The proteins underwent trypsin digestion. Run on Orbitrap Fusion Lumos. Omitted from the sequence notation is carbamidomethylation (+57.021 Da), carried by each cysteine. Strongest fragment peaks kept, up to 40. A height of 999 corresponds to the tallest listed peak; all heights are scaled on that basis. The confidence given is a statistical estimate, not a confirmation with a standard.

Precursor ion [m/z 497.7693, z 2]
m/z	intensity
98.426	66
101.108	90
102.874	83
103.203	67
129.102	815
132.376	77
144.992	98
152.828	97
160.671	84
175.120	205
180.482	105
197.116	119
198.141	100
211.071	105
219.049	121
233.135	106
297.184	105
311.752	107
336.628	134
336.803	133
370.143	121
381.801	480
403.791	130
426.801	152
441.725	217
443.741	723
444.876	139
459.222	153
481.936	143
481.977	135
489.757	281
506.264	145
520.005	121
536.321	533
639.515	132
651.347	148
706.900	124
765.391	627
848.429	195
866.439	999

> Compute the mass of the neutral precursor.
The expression (m/z − 1.00728) × 2 evaluates to 993.524 Da.

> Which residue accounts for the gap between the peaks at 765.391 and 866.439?
The peaks are 101.048 apart, matching threonine (T) with residue mass 101.048.

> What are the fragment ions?
175.120 y1 +R, 536.321 y4 +FTI, 651.347 y5 +D, 765.391 y6 +N, 866.439 y7 +T, 459.222 b4, 848.429 y7-H2O, 101.108 a1

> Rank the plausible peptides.
KTNDFTIR - 99%